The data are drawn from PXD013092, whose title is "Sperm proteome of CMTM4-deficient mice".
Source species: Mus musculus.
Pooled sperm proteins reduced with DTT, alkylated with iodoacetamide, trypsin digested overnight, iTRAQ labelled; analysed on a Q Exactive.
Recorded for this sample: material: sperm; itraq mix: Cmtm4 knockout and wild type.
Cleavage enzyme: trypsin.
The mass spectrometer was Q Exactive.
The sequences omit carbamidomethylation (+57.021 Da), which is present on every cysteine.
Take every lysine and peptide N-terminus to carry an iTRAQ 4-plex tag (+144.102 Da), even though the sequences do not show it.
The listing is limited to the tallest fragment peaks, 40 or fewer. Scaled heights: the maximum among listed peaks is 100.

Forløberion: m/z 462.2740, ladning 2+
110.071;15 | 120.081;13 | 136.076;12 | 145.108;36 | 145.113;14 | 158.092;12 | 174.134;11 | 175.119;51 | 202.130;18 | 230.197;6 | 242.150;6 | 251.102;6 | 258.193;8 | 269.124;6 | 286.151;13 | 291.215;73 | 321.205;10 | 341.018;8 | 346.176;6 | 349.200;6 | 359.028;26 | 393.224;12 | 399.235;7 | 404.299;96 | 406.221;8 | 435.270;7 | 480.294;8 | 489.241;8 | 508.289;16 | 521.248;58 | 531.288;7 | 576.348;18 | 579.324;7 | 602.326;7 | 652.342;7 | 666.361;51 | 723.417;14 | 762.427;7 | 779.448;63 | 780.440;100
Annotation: 120.081 -> imm F, 145.108 -> intact tag, 158.092 -> y1-NH3, 175.119 -> y1, 230.197 -> a1, 258.193 -> b1, 579.324 -> b4, 666.361 -> y6
Peptide call: LSFSGLR
Conf.: 90%
Lower-ranked matches: nothing close
PTMs: only the fixed ones | Molecular formula: C39[13C]3H70N11[15N]O11 | Calculated monoisotopic mass: 922.5358 Da | Precursor mass error: -2.5 ppm | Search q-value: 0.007 | Precursor neutral mass: 922.533 Da | Order not shown by the fragments: S2-S4, G5-L6